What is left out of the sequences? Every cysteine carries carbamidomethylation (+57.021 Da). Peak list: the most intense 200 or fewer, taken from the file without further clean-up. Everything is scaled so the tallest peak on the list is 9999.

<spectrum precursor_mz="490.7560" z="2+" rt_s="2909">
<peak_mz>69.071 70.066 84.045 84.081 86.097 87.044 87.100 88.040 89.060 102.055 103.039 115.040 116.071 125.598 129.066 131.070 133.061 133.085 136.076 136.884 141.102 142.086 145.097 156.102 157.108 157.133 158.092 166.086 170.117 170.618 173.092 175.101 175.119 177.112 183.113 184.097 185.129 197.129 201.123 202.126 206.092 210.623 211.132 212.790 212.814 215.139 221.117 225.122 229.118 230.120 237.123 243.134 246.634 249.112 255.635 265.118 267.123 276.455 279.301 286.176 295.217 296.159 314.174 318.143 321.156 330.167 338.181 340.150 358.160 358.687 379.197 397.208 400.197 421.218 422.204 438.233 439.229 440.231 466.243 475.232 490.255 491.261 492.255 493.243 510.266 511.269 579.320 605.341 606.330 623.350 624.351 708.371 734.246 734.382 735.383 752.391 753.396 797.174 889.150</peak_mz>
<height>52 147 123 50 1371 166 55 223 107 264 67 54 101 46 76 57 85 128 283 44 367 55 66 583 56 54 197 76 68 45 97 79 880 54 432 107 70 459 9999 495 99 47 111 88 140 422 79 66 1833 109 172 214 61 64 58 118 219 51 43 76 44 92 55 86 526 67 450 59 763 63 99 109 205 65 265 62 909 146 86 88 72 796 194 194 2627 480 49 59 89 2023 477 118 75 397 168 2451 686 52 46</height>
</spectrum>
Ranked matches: {"DIEIATYR": 0.99}
Elemental formula: C43H69N11O15
Bond coverage: 6 of 7
Specificity: one end was not made by the enzyme
Fragment matches:
84.045 imm. E-H2O
86.097 imm. L/I
87.100 imm. L/I M+1
88.040 a1
102.055 imm. E
136.076 imm. Y
145.097 int. AT-CO
157.108 y1-H2O
157.133 int. IA-CO
158.092 y1-NH3
173.092 int. AT
175.119 y1
185.129 int. IA
201.123 a2
202.126 a2 M+1
215.139 int. IE-CO
225.122 int. IE-H2O
229.118 b2
230.120 b2 M+1
237.123 int. TY-CO
243.134 int. IE
246.634 y4-H2O^2+
255.635 y4^2+
265.118 int. TY
286.176 int. IAT
321.156 y2-NH3
330.167 a3
338.181 y2
340.150 b3-H2O
358.160 b3
421.218 y3-H2O
422.204 y3-NH3
439.229 y3
440.231 y3 M+1
492.255 y4-H2O
493.243 y4-NH3
510.266 y4
511.269 y4 M+1
605.341 y5-H2O
623.350 y5
624.351 y5 M+1
734.382 y6-H2O
735.383 y6-H2O M+1
752.391 y6
753.396 y6 M+1

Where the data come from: Species sampled: Homo sapiens. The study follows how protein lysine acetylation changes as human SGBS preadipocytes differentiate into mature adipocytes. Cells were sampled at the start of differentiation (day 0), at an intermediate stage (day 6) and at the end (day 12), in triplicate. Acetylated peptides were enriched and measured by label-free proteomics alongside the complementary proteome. Sample conditions: strain: SGBS; material: differentiating adipocytes (cells); treatment: adipogenic differentiation; extract: acetyl-lysine immunoaffinity enriched peptides. Digestion was done with trypsin. Data were collected on Q Exactive HF.